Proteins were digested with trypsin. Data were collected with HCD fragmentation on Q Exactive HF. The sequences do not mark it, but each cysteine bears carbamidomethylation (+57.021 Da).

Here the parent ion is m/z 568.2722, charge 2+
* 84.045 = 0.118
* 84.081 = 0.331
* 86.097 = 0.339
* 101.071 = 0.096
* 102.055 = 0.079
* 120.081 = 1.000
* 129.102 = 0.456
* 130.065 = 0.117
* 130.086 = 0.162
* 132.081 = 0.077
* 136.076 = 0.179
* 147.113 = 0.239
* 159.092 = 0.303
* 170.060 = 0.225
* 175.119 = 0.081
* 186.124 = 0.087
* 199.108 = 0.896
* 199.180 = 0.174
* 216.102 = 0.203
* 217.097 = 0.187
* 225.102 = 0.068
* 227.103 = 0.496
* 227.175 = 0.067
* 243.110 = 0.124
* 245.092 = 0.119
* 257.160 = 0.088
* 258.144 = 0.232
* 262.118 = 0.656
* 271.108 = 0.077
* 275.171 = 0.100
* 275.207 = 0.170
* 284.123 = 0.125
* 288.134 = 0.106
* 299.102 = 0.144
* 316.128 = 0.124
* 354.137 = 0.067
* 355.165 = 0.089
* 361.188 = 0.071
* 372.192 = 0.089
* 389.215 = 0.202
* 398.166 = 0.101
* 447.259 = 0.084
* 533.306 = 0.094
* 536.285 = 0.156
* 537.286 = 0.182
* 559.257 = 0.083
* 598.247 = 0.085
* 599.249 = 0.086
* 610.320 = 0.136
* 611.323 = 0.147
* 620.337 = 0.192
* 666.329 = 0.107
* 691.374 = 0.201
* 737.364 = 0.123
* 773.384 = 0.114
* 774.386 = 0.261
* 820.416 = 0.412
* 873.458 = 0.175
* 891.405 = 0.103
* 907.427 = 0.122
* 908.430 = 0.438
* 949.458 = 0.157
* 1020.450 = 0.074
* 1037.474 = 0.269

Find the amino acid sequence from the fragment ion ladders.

Neutral precursor mass: 1134.530 Da, from m/z 568.2722 at charge 2+.

y series, read from the C-terminus, starting from water plus a proton (19.018):
y1 175.119: +156.101 = R
y? 533.306: +358.187 = a stretch of undetermined residues
y? 620.337: +87.031 = S
y? 691.374: +71.037 = A
y? 820.416: +129.042 = E
y? 949.458: +129.042 = E
MH+ minus the last y ion: 186.08 = W

These singly charged ions give only part of the sequence: WEEAS(358.187 Da)R.

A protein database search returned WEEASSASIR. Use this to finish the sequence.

358.187: SASI, 358.185 by calculation
Calculated mass 1134.531 Da; observed 1134.530 Da.

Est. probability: 99%
Assigned peaks:
84.045 immonium E-H2O
86.097 immonium L/I
102.055 immonium E
159.092 immonium W
175.119 y1
288.134 a2
316.128 b2
533.306 y5
620.337 y6
691.374 y7
820.416 y8
949.458 y9